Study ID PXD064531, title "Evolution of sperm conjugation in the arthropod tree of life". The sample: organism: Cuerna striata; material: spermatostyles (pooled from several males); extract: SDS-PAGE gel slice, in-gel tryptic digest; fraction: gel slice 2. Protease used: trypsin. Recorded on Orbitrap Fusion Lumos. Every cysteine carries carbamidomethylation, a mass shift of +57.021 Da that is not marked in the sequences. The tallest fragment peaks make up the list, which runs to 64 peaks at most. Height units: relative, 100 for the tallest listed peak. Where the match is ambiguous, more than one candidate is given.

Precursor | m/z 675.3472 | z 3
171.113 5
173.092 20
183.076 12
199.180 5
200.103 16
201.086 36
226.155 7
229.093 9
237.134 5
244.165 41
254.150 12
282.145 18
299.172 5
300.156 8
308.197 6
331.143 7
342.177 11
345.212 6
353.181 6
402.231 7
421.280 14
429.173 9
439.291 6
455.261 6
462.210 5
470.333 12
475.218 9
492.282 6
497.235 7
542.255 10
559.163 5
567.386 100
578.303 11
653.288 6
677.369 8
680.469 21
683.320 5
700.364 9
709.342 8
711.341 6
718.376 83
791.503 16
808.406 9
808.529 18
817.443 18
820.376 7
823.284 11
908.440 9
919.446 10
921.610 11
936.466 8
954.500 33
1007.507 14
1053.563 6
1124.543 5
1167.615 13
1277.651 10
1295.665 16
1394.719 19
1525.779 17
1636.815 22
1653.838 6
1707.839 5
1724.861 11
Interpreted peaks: y2 244.165, y3 345.212, y4 492.282, y6 718.376, y7 817.443, y8 954.500, y9 1053.563, y10 1167.615, y11 1295.665, y13 1525.779, y14 1653.838, y15 1724.861, b2 201.086, b3 300.156, y2-H2O 226.155, y6-H2O 700.364, y11-H2O 1277.651, y14-NH3 1636.815, y15-NH3 1707.839, b2-H2O 183.076, b3-H2O 282.145, b4-H2O 353.181, b7-H2O 711.341, a2 173.092, internal AV 171.113, internal AQ 200.103, internal VH 237.134, internal VAQ 299.172, internal AQM 331.143, internal VQN 342.177, internal PEFT 475.218
Peptide call: EAVAQMVQNVHVPEFTPK (near certain)
Mods: none
Molecular formula: C90H142N24O27S
Theoretical neutral mass: 2023.0197 Da
Share of listed intensity explained: 53%
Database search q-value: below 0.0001
Neutral mass: 2023.020 Da
Stretches of unproven order: E1-A2, M6-V7, P13-E14, P17-K18